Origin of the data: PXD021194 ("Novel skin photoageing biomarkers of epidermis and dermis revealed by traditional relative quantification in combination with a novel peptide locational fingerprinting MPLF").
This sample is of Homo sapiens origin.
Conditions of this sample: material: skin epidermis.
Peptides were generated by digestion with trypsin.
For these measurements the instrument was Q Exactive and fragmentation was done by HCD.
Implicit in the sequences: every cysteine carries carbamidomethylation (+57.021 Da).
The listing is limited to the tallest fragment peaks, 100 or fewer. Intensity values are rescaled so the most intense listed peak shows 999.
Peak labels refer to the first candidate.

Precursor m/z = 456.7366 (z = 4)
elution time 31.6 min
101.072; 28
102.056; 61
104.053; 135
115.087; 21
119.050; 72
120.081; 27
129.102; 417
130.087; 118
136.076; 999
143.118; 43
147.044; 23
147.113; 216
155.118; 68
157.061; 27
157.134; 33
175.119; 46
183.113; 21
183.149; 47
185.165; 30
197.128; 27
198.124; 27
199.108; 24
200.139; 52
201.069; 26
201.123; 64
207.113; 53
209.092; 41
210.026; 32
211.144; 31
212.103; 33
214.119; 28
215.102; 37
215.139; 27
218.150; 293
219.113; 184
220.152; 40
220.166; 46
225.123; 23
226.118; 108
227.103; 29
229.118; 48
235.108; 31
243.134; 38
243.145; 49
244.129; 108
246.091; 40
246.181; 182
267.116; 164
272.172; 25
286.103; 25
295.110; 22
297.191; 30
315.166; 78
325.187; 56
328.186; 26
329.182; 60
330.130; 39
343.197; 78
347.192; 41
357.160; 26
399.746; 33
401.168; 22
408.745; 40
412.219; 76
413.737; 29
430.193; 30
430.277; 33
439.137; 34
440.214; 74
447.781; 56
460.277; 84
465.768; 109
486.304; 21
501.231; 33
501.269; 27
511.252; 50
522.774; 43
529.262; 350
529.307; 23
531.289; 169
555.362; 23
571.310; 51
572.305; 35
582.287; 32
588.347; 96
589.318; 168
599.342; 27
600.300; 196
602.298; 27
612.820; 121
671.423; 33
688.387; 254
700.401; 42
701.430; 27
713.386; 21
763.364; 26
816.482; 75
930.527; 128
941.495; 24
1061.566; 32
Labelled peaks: 147.113 -> y1, 218.150 -> y2, 347.192 -> y3, 460.277 -> y4, 589.318 -> y5, 688.387 -> y6, 816.482 -> y7, 408.745 -> y7++, 930.527 -> y8, 465.768 -> y8++, 1061.566 -> y9, 531.289 -> y9++, 612.820 -> y10++, 244.129 -> b2, 343.197 -> b3, 529.262 -> b5, 600.300 -> b6, 763.364 -> b7, 129.102 -> y1-H2O, 130.087 -> y1-NH3, 200.139 -> y2-H2O, 201.123 -> y2-NH3, 329.182 -> y3-H2O, 571.310 -> y5-H2O, 522.774 -> y9-NH3++, 226.118 -> b2-H2O, 227.103 -> b2-NH3, 325.187 -> b3-H2O, 440.214 -> b4-H2O, 511.252 -> b5-H2O, 582.287 -> b6-H2O, 501.269 -> a5, 572.305 -> a6, 207.113 -> AY-CO internal, 215.102 -> DV internal, 215.139 -> EL-CO internal, 225.123 -> EL-H2O internal, 229.118 -> VE internal, 235.108 -> AY internal, 243.134 -> EL internal, 243.145 -> NK internal, 246.091 -> MN internal, 267.116 -> YM-CO internal, 295.110 -> YM internal, 330.130 -> DVD internal, 401.168 -> DVDA internal, 102.056 -> imm E, 104.053 -> imm M, 136.076 -> imm Y
Rank 1: KDVDAAYMNKVELEAK (confident, 99%)
Chemical formula: C79H130N20O27S | Explained intensity: 72% | Backbone bonds with an ion: 13 of 15 | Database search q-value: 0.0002 | Measured neutral mass: 1822.917 Da